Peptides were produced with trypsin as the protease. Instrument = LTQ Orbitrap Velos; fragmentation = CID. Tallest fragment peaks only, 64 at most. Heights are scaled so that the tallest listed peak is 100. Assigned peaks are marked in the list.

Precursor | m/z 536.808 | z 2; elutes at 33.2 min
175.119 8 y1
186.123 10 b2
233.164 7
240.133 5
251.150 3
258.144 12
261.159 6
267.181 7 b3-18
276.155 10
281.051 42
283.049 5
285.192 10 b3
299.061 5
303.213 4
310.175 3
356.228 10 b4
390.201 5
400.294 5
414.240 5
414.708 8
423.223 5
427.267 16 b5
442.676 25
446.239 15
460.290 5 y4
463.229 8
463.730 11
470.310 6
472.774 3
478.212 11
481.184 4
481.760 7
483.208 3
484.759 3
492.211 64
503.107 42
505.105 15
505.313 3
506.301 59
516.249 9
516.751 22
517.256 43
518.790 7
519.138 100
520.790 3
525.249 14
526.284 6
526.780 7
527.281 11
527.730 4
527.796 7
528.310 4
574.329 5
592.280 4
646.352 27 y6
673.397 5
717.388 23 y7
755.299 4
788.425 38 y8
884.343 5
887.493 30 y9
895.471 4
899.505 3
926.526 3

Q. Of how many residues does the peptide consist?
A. 11 amino acid residues.

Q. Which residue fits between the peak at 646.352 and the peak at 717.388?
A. Subtraction gives 71.036, which matches the residue mass of alanine (A) (71.037).

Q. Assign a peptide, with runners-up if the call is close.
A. GKVAAGETIAR - near certain, 99%

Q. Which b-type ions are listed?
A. b2, b3, b4 and b5.

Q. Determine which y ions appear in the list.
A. y1, y4, y6, y7, y8 and y9.

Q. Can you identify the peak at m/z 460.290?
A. The peak at m/z 460.290 is assigned to y4, which represents the last 4 residues (TIAR), charge 1+.

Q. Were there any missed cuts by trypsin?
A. The count is 1, after K2.